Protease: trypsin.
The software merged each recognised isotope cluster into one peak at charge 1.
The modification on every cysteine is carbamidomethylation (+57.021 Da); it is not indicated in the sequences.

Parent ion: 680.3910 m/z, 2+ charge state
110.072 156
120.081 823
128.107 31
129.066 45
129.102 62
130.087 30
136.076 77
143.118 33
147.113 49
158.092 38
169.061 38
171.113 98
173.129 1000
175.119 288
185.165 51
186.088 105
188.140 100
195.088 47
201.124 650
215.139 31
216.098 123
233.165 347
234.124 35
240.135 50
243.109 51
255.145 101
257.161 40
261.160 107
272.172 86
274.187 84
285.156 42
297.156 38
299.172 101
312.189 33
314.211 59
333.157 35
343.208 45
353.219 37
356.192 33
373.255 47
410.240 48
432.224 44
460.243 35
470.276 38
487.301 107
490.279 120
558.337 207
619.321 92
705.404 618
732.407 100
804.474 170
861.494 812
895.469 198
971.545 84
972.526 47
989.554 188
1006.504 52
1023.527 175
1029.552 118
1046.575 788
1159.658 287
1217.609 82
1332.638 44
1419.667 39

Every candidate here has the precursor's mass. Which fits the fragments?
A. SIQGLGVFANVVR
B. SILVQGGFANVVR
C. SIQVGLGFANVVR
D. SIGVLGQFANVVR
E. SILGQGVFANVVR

E, i.e. SILGQGVFANVVR.

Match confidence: secure
Peak annotations: y1 +R 175.119, y2 +V 274.187, y3 +V 373.255, y4 +N 487.301, y5 +A 558.337, y6 +F 705.404, y7 +V 804.474, y8 +G 861.494, y9 +Q 989.554, y10 +G 1046.575, y11 +L 1159.658, b2 +SI 201.124, b3 +L 314.211, y1-NH3 158.092, y2-NH3 257.161, y4-NH3 470.276, y9-NH3 972.526, y10-NH3 1029.552, b4-H2O 353.219, a2 173.129, internal-LG-CO 143.118, internal-LG 171.113, internal-GQ 186.088, internal-GQG 243.109, internal-QGV 285.156, internal-LGQ 299.172, internal-FAN 333.157, internal-LGQG 356.192, internal-QGVF 432.224, immonium F 120.081